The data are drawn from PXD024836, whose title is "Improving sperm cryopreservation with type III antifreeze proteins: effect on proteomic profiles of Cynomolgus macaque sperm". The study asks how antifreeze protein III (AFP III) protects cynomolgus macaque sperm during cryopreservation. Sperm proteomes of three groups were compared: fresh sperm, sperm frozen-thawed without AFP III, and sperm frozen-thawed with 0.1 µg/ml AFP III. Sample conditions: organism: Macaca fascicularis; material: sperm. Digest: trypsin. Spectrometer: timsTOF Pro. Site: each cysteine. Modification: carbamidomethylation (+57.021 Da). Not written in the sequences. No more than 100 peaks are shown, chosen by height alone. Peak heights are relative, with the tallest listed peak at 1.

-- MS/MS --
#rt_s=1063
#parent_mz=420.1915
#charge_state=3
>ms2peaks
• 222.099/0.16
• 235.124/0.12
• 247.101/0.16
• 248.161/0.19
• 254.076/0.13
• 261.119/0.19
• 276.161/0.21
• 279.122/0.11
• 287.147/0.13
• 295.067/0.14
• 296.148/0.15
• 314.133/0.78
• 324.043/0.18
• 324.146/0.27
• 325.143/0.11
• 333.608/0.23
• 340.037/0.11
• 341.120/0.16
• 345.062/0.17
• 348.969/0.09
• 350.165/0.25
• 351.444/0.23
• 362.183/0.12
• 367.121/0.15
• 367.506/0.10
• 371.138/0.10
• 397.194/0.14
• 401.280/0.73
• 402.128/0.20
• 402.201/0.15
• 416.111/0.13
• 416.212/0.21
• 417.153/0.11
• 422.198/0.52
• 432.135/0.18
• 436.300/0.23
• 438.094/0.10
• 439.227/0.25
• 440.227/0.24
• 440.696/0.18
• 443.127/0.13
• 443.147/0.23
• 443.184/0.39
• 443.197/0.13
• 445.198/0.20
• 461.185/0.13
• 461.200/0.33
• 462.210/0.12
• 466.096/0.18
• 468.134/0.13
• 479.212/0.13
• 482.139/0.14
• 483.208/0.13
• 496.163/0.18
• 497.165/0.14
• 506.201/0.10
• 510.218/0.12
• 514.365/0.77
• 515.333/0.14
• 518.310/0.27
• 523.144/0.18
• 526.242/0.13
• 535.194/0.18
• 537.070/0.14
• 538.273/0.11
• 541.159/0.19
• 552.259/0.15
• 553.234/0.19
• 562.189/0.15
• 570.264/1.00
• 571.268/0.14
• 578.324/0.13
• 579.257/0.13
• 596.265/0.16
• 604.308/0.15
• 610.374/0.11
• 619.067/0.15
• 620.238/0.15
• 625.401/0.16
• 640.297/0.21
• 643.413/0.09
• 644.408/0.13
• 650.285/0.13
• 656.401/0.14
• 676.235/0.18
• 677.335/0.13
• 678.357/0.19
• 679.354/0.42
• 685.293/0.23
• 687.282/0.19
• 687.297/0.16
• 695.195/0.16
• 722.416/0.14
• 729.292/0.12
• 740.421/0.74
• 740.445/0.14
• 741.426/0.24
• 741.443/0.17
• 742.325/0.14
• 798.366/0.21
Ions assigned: 276.161 y2, 439.227 y3, 570.264 y4, 685.293 y5, 798.366 y6, 324.146 b2, 461.200 b3, 422.198 y3-NH3, 552.259 y4-H2O, 553.234 y4-NH3, 443.197 b3-H2O, 222.099 b3-H2O++, 483.208 b7-H2O++, 296.148 a2, 571.268 y4 M+1
Matches:
- HWHIDMYTR (0.50)
- HWHLDMYTR (0.50)